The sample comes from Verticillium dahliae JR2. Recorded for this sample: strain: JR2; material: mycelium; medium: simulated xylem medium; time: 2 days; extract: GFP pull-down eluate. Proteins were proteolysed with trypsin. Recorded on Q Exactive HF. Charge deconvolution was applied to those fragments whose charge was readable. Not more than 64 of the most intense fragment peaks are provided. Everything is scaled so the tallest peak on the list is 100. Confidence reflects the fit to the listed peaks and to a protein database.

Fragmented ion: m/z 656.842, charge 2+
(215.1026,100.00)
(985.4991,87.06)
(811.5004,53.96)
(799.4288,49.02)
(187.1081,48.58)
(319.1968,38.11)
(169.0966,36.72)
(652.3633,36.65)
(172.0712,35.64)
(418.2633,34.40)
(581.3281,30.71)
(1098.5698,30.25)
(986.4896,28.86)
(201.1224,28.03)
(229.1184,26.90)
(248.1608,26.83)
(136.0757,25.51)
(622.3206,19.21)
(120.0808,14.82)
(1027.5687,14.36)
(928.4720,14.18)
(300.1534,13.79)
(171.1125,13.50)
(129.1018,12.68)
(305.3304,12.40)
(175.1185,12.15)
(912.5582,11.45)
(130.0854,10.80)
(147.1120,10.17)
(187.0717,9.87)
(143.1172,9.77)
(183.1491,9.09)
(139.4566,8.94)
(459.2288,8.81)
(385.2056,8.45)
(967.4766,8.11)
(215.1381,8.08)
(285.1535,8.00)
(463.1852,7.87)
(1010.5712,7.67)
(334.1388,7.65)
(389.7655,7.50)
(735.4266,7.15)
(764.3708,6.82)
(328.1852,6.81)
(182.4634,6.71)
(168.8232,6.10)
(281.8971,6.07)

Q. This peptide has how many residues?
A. The peptide is 12 residues long.

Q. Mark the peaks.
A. 147.1120 = y1, 248.1608 = y2, 319.1968 = y3, 418.2633 = y4, 581.3281 = y5, 652.3633 = y6, 799.4288 = y7, 928.4720 = y8, 985.4991 = y9, 1098.5698 = y10, 215.1026 = b2, 328.1852 = b3, 385.2056 = b4, 129.1018 = y1-H2O, 130.0854 = y1-NH3, 967.4766 = y9-H2O, 187.1081 = a2, 143.1172 = internal LG-CO, 171.1125 = internal LG, 187.0717 = internal GE, 201.1224 = internal DL-CO, 229.1184 = internal DL, 300.1534 = internal LGE, 334.1388 = internal GEF, 120.0808 = imm(F), 136.0757 = imm(Y)

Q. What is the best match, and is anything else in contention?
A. VDLGEFAYVATK
Reliability: firm

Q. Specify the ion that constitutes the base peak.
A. Ion: b2. m/z: 215.1026. Corresponds to the first 2 residues (VD), charge 1+.

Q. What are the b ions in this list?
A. b2, b3 and b4.

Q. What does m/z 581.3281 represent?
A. The signal at m/z 581.3281 corresponds to y5, namely the last 5 residues (YVATK), charge 1+.